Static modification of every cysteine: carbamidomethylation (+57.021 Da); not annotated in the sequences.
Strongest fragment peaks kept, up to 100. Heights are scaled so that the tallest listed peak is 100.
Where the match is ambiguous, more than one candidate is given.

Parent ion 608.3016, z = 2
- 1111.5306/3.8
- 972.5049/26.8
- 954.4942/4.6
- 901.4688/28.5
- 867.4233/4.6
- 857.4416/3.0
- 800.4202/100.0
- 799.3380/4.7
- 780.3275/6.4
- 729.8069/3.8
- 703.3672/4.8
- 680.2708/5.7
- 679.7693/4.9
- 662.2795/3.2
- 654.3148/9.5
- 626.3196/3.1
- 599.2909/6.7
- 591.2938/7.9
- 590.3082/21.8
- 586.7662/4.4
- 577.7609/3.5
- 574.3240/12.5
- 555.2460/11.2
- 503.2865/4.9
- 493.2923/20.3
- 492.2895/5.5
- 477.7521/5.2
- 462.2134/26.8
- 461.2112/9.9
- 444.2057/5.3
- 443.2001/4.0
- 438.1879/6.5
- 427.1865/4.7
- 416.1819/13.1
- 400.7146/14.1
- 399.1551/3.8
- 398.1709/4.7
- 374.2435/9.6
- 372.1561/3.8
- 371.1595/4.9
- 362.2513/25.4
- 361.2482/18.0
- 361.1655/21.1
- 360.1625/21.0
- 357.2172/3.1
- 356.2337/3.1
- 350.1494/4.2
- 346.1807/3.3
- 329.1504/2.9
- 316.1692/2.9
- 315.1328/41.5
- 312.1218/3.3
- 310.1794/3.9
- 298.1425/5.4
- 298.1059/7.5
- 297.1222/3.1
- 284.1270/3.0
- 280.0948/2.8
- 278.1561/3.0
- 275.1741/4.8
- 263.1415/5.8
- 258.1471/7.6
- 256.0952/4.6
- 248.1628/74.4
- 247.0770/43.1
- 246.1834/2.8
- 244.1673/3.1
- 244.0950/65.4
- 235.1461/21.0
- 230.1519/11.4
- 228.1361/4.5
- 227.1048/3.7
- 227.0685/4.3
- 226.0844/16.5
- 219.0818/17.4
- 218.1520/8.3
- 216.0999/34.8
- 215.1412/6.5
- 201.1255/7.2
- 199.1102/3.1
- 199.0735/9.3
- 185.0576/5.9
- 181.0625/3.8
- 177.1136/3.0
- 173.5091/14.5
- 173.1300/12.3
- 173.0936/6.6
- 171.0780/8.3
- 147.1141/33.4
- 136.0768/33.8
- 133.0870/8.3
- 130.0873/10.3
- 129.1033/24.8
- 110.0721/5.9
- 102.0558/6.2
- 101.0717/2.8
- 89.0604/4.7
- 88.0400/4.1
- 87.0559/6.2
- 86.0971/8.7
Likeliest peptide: NEATPEAEQVK (confident, 99%)
Modified residues: none; Elemental formula: C50H82N14O21; Share of listed intensity explained: 46%; Bonds covered: 9 of 10; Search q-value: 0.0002; Protein match: Protein ZEO1 (ZEO1, Q08245); Protein positions: 46-56; Measured neutral mass: 1214.589 Da; Stretches of unproven order: N1-E2
Fragment assignments: 87.0559 a1; 101.0717 imm Q; 102.0558 imm E; 129.1033 y1-H2O; 130.0873 y1-NH3; 147.1141 y1; 216.0999 a2; 226.0844 b2-H2O; 227.0685 b2-NH3; 244.0950 b2; 246.1834 y2; 297.1222 b3-H2O; 298.1059 b3-NH3; 298.1425 int(PEA); 315.1328 b3; 329.1504 int(AEQ); 356.2337 y3-H2O; 357.2172 y3-NH3; 374.2435 y3; 398.1709 b4-H2O; 399.1551 b4-NH3; 400.7146 y7(2+); 416.1819 b4; 427.1865 int(PEAE); 477.7521 y9-H2O(2+); 503.2865 y4; 555.2460 int(PEAEQ); 574.3240 y5; 599.2909 p-H2O(2+); 654.3148 int(PEAEQV); 703.3672 y6; 800.4202 y7; 901.4688 y8; 954.4942 y9-H2O; 972.5049 y9

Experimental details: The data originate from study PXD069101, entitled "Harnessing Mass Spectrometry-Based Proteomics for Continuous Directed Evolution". The sample material stems from Saccharomyces cerevisiae. Conditions of this sample: method: nano C18 LC, Orbitrap Fusion DDA, label-free. The protease used was trypsin. Ion dissociation was performed by HCD.